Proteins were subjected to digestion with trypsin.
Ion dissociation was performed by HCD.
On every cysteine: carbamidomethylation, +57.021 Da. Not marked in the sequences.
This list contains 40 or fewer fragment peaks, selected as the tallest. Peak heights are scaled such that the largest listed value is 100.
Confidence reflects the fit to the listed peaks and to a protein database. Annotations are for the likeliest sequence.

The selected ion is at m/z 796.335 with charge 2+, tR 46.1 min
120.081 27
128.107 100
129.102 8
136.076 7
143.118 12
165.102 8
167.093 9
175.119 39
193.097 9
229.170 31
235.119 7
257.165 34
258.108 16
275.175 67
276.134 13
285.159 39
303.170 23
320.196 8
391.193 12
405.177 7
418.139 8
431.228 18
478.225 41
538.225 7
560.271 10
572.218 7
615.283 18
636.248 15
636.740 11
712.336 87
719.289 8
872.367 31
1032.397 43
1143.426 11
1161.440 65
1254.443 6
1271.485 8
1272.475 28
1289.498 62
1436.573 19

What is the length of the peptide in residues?
It has 12 residues.

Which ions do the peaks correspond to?
mz,ion
175.119,y1 +R
391.193,y3 +TD
478.225,y4 +S
615.283,y5 +H
712.336,y6 +P
872.367,y7 +C
1032.397,y8 +C
1161.440,y9 +E
1289.498,y10 +Q
1436.573,y11 +F
303.170,b2 +[+42.0106]-LF
431.228,b3 +Q
560.271,b4 +E
1143.426,y9-H2O
572.218,y9-H2O(2+)
1271.485,y10-H2O
1272.475,y10-NH3
636.248,y10-H2O(2+)
636.740,y10-NH3(2+)
285.159,b2-H2O
128.107,a1
275.175,a2
235.119,PH internal
258.108,QE internal
276.134,FQ internal
405.177,FQE internal
418.139,QEC internal
538.225,PHSTD internal
120.081,immonium F

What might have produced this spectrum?
[+42.0106]-LFQECCPHSTDR, probability 99%

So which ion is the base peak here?
That peak, m/z 128.107, is a1: the first residue (L), charge 1+, minus CO.